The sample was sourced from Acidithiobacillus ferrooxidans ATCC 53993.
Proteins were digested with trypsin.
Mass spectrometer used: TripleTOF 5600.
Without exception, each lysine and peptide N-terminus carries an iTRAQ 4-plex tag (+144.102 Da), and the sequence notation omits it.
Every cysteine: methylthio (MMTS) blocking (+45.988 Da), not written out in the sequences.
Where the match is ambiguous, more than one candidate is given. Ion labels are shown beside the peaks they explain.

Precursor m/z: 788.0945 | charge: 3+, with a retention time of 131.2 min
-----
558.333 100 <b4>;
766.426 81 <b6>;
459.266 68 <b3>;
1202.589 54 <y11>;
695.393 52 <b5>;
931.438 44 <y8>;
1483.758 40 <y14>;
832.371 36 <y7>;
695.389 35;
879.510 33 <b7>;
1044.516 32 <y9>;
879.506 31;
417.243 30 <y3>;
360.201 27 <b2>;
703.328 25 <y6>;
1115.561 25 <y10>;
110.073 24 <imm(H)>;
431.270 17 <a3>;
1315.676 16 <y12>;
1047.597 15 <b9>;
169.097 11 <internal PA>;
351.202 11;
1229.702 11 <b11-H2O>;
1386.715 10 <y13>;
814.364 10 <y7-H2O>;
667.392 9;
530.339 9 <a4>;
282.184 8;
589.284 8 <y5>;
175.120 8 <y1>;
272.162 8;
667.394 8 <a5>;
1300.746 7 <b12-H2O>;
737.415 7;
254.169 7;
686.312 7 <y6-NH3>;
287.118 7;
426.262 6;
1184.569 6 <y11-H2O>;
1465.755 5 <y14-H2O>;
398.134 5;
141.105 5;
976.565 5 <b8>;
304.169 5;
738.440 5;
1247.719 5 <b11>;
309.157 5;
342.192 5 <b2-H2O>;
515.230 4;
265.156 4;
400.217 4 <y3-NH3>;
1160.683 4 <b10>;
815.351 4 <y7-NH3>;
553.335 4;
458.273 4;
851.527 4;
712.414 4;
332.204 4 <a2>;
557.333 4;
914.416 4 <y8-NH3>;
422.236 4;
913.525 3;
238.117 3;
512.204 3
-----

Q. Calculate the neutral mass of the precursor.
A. 2361.262 Da, found by subtracting 1.00728 from the m/z and multiplying the difference by 3.

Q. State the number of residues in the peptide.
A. Residue count: 21.

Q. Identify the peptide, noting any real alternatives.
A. SQVVHALPAISALVENGDLER
Match probability: 99%